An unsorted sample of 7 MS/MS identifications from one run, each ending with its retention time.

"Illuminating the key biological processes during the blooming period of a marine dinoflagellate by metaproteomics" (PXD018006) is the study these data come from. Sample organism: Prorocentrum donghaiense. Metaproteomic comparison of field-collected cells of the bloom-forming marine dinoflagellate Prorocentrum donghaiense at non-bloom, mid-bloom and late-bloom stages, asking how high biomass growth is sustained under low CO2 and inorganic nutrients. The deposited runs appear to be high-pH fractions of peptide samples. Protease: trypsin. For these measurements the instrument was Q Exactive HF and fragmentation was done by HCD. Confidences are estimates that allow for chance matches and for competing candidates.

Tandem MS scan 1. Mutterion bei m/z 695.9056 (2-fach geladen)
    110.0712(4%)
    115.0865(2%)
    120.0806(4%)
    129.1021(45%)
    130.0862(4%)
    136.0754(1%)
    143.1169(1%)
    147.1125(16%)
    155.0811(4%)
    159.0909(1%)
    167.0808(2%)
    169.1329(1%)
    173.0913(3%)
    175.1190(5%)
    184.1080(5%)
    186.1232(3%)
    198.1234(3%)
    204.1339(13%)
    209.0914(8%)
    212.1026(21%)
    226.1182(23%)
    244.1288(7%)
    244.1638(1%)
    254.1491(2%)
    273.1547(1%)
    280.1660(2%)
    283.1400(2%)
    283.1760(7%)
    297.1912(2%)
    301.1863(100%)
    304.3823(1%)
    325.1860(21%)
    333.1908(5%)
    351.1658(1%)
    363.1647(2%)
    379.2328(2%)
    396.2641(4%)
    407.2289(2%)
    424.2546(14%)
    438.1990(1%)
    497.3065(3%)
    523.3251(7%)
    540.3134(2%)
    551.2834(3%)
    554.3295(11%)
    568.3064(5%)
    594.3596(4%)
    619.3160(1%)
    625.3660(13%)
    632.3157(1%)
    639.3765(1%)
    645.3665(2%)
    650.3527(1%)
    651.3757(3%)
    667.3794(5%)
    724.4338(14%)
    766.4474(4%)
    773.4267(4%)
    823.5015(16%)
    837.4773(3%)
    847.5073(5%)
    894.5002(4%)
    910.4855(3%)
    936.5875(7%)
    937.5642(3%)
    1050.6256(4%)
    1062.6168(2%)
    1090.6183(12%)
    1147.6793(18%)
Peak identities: [(129.1021, "y1-18"), (130.0862, "y1-17"), (147.1125, "y1"), (155.0811, "int GP"), (184.1080, "int PN-28"), (186.1232, "y2-18"), (204.1339, "y2"), (212.1026, "int PN"), (226.1182, "b2-18"), (244.1288, "b2"), (254.1491, "int GPV"), (283.1760, "y3-18"), (301.1863, "y3"), (325.1860, "int PNI"), (424.2546, "int PNIV"), (438.1990, "b4-17"), (497.3065, "y5"), (523.3251, "int PNIVV"), (540.3134, "a5"), (551.2834, "b5-17"), (554.3295, "y6"), (568.3064, "b5"), (594.3596, "int PNIVVA"), (625.3660, "y7"), (639.3765, "a6"), (650.3527, "b6-17"), (667.3794, "b6"), (724.4338, "y8"), (766.4474, "b7"), (823.5015, "y9"), (837.4773, "b8"), (894.5002, "b9"), (936.5875, "y10"), (1050.6256, "y11"), (1090.6183, "b11"), (1147.6793, "y12")]
Assignment: DKPNIVVAGPVPGK
Conf.: high
tR = 26.4 min

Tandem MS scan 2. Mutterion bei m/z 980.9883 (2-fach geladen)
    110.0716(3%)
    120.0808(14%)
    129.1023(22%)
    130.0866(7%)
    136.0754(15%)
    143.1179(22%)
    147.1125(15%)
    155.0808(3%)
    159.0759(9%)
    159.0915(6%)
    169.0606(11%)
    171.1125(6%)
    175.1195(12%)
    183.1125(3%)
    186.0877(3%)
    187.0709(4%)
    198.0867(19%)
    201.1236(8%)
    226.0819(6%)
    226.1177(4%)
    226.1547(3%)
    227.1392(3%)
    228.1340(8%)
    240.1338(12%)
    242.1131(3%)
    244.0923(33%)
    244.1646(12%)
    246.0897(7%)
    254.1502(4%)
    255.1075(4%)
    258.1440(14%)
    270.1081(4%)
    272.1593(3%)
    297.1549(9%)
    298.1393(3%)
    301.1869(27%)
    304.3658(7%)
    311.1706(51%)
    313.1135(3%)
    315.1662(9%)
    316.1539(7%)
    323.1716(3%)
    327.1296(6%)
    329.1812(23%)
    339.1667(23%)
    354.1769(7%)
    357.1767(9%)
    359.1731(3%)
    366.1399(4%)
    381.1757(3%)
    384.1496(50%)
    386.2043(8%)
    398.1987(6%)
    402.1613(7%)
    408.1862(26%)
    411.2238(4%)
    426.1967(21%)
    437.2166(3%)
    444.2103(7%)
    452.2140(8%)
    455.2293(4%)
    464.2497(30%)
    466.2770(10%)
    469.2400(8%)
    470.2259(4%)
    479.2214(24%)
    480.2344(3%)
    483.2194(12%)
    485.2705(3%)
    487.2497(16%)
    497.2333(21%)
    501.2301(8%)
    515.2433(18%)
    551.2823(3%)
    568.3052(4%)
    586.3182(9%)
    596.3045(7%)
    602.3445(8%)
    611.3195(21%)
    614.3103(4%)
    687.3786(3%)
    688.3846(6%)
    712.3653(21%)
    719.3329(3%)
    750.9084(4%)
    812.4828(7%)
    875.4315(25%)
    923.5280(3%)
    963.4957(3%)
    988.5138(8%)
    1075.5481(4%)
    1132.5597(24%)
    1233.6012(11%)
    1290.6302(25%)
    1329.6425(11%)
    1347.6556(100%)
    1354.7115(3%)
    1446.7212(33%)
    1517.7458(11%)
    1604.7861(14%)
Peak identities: [(120.0808, "immonium F"), (129.1023, "y1-18"), (130.0866, "y1-17"), (136.0754, "immonium Y"), (143.1179, "int GI-28"), (147.1125, "y1"), (155.0808, "int GP"), (159.0759, "a2"), (169.0606, "b2-18"), (171.1125, "int GI"), (183.1125, "int IS-18"), (187.0709, "b2"), (201.1236, "int IS"), (226.0819, "b3-18"), (226.1547, "y2-18"), (227.1392, "y2-17"), (228.1340, "int GGI"), (240.1338, "int GIS-18"), (244.0923, "b3"), (244.1646, "y2"), (254.1502, "int ISA-18"), (258.1440, "int GIS"), (272.1593, "int ISA"), (301.1869, "y3"), (315.1662, "int GGIS"), (329.1812, "a4"), (339.1667, "b4-18"), (357.1767, "b4"), (426.1967, "b5-18"), (444.2103, "b5"), (464.2497, "y4"), (487.2497, "a6"), (497.2333, "b6-18"), (515.2433, "b6"), (586.3182, "a7"), (596.3045, "b7-18"), (611.3195, "y5"), (614.3103, "b7"), (712.3653, "y6"), (875.4315, "y7"), (988.5138, "y8"), (1075.5481, "y9"), (1132.5597, "y10"), (1233.6012, "y11"), (1290.6302, "y12"), (1329.6425, "y13-18"), (1347.6556, "y13"), (1446.7212, "y14"), (1517.7458, "y15"), (1604.7861, "y16")]
Assignment: EGGISAVGGTGSIYTFYGPK
Conf.: high
tR = 41.8 min

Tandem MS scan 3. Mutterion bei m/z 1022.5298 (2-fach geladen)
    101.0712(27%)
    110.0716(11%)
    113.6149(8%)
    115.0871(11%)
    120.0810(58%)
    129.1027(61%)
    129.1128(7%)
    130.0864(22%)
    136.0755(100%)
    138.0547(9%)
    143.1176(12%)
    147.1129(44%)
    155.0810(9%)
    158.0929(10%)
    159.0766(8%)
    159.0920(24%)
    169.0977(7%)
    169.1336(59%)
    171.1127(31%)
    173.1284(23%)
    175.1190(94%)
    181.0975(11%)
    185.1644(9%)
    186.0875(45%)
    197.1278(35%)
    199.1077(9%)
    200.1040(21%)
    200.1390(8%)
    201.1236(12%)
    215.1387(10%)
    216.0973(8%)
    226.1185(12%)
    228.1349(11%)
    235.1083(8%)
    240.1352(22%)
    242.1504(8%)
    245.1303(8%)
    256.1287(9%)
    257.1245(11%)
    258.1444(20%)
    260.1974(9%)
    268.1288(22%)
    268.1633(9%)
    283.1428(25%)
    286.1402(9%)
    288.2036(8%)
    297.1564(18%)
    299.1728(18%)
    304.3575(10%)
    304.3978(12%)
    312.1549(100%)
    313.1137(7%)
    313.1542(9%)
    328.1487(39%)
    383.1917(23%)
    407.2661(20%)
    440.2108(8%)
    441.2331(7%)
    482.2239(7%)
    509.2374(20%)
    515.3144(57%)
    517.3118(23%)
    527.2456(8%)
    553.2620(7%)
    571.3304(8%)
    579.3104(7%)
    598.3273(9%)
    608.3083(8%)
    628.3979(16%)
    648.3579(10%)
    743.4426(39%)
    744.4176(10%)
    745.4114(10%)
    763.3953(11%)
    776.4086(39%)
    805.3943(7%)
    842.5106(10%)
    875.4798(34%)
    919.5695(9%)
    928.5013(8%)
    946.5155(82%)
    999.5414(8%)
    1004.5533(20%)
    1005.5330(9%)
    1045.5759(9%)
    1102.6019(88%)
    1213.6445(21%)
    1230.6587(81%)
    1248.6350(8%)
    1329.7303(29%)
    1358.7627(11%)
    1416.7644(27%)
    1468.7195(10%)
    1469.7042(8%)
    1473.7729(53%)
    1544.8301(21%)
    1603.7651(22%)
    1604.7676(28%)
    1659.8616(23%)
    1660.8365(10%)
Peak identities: [(101.0712, "immonium Q"), (129.1128, "immonium R"), (158.0929, "y1-17"), (175.1190, "y1"), (216.0973, "int AGS"), (228.1349, "int GVA"), (258.1444, "a3"), (268.1288, "b3-18"), (286.1402, "b3"), (288.2036, "y2"), (299.1728, "int AVQ"), (312.1549, "int PVD"), (383.1917, "int PVDA"), (482.2239, "b5-18"), (517.3118, "y5"), (527.2456, "int PVDAGS"), (553.2620, "b6-18"), (648.3579, "y6"), (776.4086, "y7"), (875.4798, "y8"), (928.5013, "y19(2+)"), (946.5155, "y9"), (1045.5759, "y10"), (1102.6019, "y11"), (1213.6445, "y12-17"), (1230.6587, "y12"), (1329.7303, "y13"), (1416.7644, "y14"), (1473.7729, "y15"), (1544.8301, "y16"), (1659.8616, "y17")]
Assignment: STPVDAGSVQGVAVQMGTALR
Conf.: high
tR = 42.5 min

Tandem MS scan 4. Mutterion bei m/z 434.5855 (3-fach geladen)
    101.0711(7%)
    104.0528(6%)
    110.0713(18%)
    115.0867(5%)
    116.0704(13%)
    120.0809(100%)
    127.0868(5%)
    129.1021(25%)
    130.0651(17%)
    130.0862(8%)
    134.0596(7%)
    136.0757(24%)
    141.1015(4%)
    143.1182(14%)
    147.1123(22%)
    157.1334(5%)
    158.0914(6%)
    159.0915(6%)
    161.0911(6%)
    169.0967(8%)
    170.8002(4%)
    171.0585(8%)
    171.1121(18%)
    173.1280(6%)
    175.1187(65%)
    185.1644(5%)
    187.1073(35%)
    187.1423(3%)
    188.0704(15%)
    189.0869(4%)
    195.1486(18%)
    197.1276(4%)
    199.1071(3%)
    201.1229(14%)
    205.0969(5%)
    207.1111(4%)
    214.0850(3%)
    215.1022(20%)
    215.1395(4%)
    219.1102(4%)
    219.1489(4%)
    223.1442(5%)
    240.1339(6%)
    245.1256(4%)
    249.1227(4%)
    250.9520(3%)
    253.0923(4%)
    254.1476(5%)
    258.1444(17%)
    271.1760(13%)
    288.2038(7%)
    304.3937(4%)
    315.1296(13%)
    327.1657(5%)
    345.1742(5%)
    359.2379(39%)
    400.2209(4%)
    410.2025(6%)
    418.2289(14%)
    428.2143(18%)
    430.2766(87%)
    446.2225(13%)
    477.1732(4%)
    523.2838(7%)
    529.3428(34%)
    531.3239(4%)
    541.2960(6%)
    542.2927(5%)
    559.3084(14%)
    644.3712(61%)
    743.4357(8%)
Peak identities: [(143.1182, "int GL-28"), (158.0914, "y1-17"), (161.0911, "a2"), (171.1121, "int GL"), (175.1187, "y1"), (187.1073, "int VD-28"), (189.0869, "b2"), (215.1022, "int VD"), (240.1339, "int SGL-18"), (258.1444, "int SGL"), (271.1760, "y2-17"), (288.2038, "y2"), (315.1296, "b4-18"), (345.1742, "int SSGL"), (359.2379, "y3"), (418.2289, "a5"), (428.2143, "b5-18"), (430.2766, "y4"), (446.2225, "b5"), (529.3428, "y5"), (541.2960, "b6-18"), (559.3084, "b6"), (644.3712, "y6"), (743.4357, "y7")]
Assignment: TSSGLLVDVAALR
Conf.: high
tR = 44.9 min

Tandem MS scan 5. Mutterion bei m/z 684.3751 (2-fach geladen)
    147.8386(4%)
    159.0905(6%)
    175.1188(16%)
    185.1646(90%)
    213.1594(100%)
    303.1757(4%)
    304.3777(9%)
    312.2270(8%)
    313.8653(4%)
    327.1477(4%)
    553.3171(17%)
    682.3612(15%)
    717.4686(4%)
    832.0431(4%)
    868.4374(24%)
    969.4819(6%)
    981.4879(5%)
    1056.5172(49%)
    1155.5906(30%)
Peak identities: [(159.0905, "immonium W"), (175.1188, "y1"), (185.1646, "a2"), (213.1594, "b2"), (303.1757, "y2"), (312.2270, "b3"), (553.3171, "y4"), (682.3612, "y5"), (868.4374, "y6"), (969.4819, "y7"), (1056.5172, "y8"), (1155.5906, "y9")]
Assignment: VLVSTWEHIQR
Conf.: high
tR = 31.5 min

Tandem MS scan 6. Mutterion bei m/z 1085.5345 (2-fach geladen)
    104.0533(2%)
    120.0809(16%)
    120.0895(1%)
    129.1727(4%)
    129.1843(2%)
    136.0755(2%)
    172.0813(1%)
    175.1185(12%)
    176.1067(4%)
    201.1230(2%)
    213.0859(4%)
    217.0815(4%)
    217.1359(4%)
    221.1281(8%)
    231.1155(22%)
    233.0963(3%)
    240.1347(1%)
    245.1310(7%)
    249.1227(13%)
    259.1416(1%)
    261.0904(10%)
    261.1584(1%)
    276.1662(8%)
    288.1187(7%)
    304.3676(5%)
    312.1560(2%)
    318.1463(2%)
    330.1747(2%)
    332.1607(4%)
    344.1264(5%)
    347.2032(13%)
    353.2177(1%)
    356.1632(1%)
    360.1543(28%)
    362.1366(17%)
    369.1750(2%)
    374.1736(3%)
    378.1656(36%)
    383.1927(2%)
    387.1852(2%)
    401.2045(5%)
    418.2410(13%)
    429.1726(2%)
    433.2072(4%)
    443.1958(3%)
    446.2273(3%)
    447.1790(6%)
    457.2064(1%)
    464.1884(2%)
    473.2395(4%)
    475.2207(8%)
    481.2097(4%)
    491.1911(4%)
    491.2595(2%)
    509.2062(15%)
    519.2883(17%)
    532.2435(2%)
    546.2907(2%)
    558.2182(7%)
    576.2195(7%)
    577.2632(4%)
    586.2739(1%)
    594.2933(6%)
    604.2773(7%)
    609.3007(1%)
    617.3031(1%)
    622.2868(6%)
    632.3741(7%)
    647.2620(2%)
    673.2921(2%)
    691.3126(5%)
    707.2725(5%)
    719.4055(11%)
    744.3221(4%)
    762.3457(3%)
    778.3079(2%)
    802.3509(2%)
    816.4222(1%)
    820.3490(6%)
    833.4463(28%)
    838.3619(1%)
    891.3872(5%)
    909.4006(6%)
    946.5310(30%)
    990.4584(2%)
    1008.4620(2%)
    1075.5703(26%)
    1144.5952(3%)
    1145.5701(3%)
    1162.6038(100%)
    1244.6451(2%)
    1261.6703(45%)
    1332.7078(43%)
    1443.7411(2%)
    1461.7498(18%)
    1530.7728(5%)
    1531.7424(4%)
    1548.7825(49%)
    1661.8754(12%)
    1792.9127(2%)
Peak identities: [(104.0533, "immonium M"), (120.0809, "immonium F"), (175.1185, "y1"), (201.1230, "int LS"), (217.0815, "int SE"), (217.1359, "int ML-28"), (221.1281, "a2"), (231.1155, "b2-18"), (233.0963, "int EM-28"), (245.1310, "int ML"), (249.1227, "b2"), (259.1416, "y2-17"), (261.0904, "int EM"), (276.1662, "y2"), (288.1187, "int SEA"), (330.1747, "y3-17"), (332.1607, "int MLS"), (344.1264, "int TEM-18"), (347.2032, "y3"), (356.1632, "int EML-18"), (360.1543, "b3-18"), (362.1366, "int TEM"), (374.1736, "int EML"), (378.1656, "b3"), (387.1852, "int SEAV"), (401.2045, "int LSEA"), (418.2410, "y4"), (475.2207, "int TEML"), (481.2097, "a4"), (491.1911, "b4-18"), (509.2062, "b4"), (519.2883, "y5"), (594.2933, "a5"), (604.2773, "b5-18"), (622.2868, "b5"), (632.3741, "y6"), (691.3126, "b6-18"), (719.4055, "y7"), (816.4222, "y8-17"), (820.3490, "b7-18"), (833.4463, "y8"), (838.3619, "b7"), (891.3872, "b8-18"), (909.4006, "b8"), (946.5310, "y9"), (990.4584, "b9-18"), (1008.4620, "b9"), (1075.5703, "y10"), (1144.5952, "y11-18"), (1145.5701, "y11-17"), (1162.6038, "y11"), (1244.6451, "y12-17"), (1261.6703, "y12"), (1332.7078, "y13"), (1443.7411, "y14-18"), (1461.7498, "y14"), (1530.7728, "y15-18"), (1548.7825, "y15"), (1661.8754, "y16"), (1792.9127, "y17")]
Assignment: FTEMLSEAVSEINSLTAATR
Conf.: high
tR = 55.5 min

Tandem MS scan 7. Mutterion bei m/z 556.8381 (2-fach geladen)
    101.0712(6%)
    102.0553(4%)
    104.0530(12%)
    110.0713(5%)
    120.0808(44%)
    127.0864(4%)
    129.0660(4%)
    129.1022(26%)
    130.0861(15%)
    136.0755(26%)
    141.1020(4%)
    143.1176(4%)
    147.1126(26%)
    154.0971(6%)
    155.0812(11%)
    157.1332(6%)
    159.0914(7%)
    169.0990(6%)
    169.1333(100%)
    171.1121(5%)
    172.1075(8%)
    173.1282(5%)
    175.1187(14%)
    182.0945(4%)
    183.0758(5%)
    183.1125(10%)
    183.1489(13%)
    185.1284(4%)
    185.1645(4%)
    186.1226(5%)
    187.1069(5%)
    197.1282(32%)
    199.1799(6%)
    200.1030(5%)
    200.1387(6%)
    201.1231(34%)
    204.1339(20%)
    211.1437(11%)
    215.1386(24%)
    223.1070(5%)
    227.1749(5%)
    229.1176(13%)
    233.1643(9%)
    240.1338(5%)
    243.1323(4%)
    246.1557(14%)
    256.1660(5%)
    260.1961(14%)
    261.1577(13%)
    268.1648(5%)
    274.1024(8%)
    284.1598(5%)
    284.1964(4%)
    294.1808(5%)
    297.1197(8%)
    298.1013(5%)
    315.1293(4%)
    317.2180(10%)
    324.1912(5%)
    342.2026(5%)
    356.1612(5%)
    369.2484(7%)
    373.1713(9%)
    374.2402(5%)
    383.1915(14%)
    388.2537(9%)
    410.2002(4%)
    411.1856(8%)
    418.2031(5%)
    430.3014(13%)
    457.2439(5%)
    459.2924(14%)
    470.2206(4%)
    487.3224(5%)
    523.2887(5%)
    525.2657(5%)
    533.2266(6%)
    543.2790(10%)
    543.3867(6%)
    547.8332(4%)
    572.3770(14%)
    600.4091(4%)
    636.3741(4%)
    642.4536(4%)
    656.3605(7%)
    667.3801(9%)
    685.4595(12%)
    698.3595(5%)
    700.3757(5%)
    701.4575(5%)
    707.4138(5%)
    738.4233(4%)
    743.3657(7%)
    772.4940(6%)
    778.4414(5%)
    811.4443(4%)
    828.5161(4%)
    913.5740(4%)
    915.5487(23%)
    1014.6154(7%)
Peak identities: [(101.0712, "a1"), (129.1022, "y1-18"), (130.0861, "y1-17"), (147.1126, "y1"), (172.1075, "a2"), (182.0945, "b2-18"), (183.0758, "b2-17"), (186.1226, "y2-18"), (187.1069, "y2-17"), (200.1030, "b2"), (204.1339, "y2"), (256.1660, "int IAA"), (297.1197, "b3-18"), (298.1013, "b3-17"), (315.1293, "b3"), (317.2180, "y3"), (369.2484, "int LIAA"), (388.2537, "y4"), (410.2002, "b4-18"), (411.1856, "b4-17"), (459.2924, "y5"), (523.2887, "b5-18"), (547.8332, "p-18(2+)"), (572.3770, "y6"), (636.3741, "b6-18"), (685.4595, "y7"), (707.4138, "b7-18"), (778.4414, "b8-18"), (913.5740, "y9")]
Assignment: QADILIAALGK
Conf.: high
Looks chimeric with: EVLATLILNK [z=2] - b2 229.1176, y2 261.1577, b3 342.2026, y3 374.2402, y4 487.3224, y5 600.4091, y6 701.4575, y7 772.4940
tR = 42.4 min